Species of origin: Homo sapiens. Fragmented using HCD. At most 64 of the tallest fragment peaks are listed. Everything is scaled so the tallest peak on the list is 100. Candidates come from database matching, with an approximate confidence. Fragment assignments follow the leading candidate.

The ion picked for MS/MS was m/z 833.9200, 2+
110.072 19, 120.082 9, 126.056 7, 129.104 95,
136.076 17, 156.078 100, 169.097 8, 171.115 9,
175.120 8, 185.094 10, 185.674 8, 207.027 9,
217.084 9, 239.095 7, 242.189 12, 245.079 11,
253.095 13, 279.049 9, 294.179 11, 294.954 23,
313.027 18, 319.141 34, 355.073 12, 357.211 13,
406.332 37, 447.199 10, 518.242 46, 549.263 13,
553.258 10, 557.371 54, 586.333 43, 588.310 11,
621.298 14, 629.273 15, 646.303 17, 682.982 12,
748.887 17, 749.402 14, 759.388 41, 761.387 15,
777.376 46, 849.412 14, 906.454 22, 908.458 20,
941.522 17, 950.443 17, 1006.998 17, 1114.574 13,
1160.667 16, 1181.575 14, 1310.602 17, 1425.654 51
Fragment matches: imm. H 110.072; imm. F 120.082; imm. Y 136.076; y1 156.078; internal DE-CO 217.084; b2 242.189; internal DE 245.079; y2 319.141; b3 357.211; y3 447.199; y4 518.242; y5-NH3 629.273; y5 646.303; y6 759.388; b6 761.387; y12++ 777.376; y7 906.454; b7 908.458; y9 1181.575; y10 1310.602; y11 1425.654
Candidates, best first: {"IKDEFQFLQAQYH": "almost certain, 99%"}
Formula: C78H111N19O22
Explained intensity: 49%
Bonds covered: 11 of 12
Residues whose order the peaks leave open: F5-Q6